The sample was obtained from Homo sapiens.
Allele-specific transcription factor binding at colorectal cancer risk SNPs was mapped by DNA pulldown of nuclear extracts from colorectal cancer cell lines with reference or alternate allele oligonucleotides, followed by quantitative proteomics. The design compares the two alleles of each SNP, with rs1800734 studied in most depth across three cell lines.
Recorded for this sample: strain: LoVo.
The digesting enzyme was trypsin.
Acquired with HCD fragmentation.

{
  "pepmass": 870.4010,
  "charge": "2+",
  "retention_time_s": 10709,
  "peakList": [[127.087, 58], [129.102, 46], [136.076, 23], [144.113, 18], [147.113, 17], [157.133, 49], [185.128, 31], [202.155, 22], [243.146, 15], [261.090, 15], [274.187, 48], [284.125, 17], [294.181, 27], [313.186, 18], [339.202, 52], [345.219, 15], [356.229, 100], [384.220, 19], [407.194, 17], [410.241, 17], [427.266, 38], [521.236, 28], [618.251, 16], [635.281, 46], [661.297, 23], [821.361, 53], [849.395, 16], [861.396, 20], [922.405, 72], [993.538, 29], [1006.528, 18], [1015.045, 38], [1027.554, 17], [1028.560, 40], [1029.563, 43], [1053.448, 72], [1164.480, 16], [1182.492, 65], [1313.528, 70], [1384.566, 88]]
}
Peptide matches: {"(carb)-ALKAMEMTWNNMEK": "95%"}
Calculated monoisotopic mass: 1738.7841 Da
Explained intensity: 59%
Protein's organism: Homo sapiens
Assigned peaks: b3 = 356.229, y11 = 1384.566, y8 = 1053.448, y7 = 922.405, y10 = 1313.528, y9 = 1182.492, y6 = 821.361, b3-NH3 = 339.202, y5 = 635.281, y1-H2O = 129.102, b4 = 427.266, y4 = 521.236, precursor-H2O++ = 861.396, y3 = 407.194, y1 = 147.113, b4-NH3 = 410.241, y5-NH3 = 618.251, y9-H2O = 1164.480, ME internal = 261.090